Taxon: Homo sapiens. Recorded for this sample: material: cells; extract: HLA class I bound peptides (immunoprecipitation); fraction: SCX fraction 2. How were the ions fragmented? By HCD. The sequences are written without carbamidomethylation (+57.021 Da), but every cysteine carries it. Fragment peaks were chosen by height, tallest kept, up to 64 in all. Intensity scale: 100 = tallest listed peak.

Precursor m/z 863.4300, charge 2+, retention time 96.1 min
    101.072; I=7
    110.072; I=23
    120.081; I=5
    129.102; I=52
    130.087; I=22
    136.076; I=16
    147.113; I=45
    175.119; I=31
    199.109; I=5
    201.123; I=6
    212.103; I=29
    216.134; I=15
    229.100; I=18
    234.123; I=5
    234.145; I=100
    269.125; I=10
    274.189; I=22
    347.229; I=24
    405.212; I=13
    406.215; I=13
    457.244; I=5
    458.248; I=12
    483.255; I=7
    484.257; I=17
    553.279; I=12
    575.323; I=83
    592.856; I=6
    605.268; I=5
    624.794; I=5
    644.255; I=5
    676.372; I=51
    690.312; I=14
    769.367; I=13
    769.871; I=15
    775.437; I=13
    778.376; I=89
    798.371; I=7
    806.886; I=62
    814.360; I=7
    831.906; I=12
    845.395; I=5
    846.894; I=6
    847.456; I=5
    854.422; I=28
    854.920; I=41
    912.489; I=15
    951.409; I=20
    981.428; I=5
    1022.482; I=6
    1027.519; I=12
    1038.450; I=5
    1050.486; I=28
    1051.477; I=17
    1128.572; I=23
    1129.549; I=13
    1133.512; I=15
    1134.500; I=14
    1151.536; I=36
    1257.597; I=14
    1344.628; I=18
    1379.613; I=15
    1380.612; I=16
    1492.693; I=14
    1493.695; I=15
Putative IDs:
* LGPNSETDHVTPMISK: 0.99
PTMs: none; Theoretical neutral mass: 1724.8403 Da; Mass error: +3.0 ppm; Species: Homo sapiens
Assigned peaks:
234.145	y(2)
778.376	y(14)++
575.323	y(5)
806.886	y(15)++
129.102	y(1)-H2O
676.372	y(6)
147.113	y(1)
854.920	precursor-NH3++
1151.536	b(11)
212.103	internal PN
1050.486	b(10)
854.422	precursor-H2O++
347.229	y(3)
110.072	imm H
1128.572	y(10)
130.087	y(1)-NH3
951.409	b(9)
1344.628	y(12)
229.100	internal PM
1380.612	b(13) isotope
912.489	y(8)
1379.613	b(13)
216.134	y(2)-H2O
1133.512	b(11)-H2O
769.871	y(14)-NH3++
1493.695	b(14) isotope
690.312	b(13)++
1134.500	b(11)-NH3
1492.693	b(14)
1257.597	y(11)
775.437	y(7)
769.367	y(14)-H2O++
1027.519	y(9)
269.125	internal GPN
798.371	y(15)-NH3++
814.360	b(8)
201.123	internal VT
199.109	internal TP
624.794	b(12)++
644.255	internal PNSETD